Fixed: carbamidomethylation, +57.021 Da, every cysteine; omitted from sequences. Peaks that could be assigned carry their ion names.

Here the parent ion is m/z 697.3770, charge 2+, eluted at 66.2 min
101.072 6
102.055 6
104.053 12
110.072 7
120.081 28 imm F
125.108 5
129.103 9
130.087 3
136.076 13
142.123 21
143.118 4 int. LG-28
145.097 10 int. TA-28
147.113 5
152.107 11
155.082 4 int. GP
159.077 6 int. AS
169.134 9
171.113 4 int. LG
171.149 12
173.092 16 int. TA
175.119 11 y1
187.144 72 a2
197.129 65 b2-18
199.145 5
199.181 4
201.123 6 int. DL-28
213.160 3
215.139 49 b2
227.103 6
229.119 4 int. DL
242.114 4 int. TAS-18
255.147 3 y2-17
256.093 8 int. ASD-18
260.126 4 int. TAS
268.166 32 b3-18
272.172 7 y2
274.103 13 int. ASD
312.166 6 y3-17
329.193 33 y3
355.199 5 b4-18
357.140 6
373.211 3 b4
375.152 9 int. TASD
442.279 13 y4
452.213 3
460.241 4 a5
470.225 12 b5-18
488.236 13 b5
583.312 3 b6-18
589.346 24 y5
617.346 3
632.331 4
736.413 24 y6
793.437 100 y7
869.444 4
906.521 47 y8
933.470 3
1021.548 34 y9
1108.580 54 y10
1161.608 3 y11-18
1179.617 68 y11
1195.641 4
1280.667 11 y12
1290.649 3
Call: LTASDLGFFLGPR, 0.99
Modifications: none
Chemical formula: C65H100N16O18
Matched intensity: 83%
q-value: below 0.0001
Precursor neutral mass: 1392.739 Da
Stretches of unproven order: none

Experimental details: Sample source (organism): Photorhabdus laumondii. The study examines how the Hfq-dependent small RNA ArcZ controls specialized metabolite production in entomopathogenic bacteria by base-pairing with the mRNA of the repressor HexA. Label-free proteomics of bacterial cell pellets was used alongside transcriptomics to describe the regulon. The peptides result from digestion with trypsin. Instrument used: Q Exactive.